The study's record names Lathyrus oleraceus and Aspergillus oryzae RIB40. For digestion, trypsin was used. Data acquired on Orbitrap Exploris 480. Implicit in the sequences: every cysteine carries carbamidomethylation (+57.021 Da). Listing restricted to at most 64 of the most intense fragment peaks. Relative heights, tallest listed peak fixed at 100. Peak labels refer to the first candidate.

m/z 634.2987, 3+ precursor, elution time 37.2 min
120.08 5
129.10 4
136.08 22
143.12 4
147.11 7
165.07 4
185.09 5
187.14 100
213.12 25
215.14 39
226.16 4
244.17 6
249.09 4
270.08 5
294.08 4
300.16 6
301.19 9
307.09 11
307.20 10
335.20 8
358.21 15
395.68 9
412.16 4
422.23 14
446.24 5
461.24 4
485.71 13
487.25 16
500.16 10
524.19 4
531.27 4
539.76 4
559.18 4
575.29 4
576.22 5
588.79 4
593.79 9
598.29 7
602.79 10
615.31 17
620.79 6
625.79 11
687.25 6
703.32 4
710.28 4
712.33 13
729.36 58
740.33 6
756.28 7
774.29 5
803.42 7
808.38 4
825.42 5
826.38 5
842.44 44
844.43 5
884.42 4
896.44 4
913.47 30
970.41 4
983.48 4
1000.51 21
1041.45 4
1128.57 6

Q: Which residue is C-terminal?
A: K, lysine.

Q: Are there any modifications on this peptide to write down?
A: Yes, the peptide carries oxidation on M5 and oxidation on M6.

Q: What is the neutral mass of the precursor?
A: Neutral mass = 3 × (m/z − 1.00728) = 1899.874 Da.

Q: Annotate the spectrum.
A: [(129.10, "y1-H2O"), (136.08, "immonium Y"), (147.11, "y1"), (187.14, "a2"), (215.14, "b2"), (226.16, "y2-H2O"), (244.17, "y2"), (249.09, "int TM[Oxidation]"), (301.19, "y3"), (358.21, "y4"), (412.16, "int YTM[Oxidation]"), (461.24, "b4-H2O"), (487.25, "y5"), (524.19, "int TM[Oxidation]M[Oxidation]Q"), (598.29, "y6-NH3"), (615.31, "y6"), (703.32, "y13-NH3^2+"), (712.33, "y7-NH3"), (729.36, "y7"), (825.42, "y8-NH3"), (842.44, "y8"), (896.44, "y9-NH3"), (913.47, "y9"), (970.41, "b8-H2O"), (983.48, "y10-NH3"), (1000.51, "y10"), (1041.45, "b9-H2O"), (1128.57, "y11")]

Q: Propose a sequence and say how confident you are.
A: TLYTM[Oxidation]M[Oxidation]QSALNQEGGPK 99%

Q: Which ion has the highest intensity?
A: The peak at m/z 187.14 is the ion a2, which here means the first 2 residues (TL), charge 1+, minus CO.

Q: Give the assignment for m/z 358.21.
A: The signal at m/z 358.21 corresponds to y4, namely the last 4 residues (GGPK), charge 1+.

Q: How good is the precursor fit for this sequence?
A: The theoretical value, m/z 634.2975, yields a relative error of +1.9 ppm.

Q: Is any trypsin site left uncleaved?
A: No.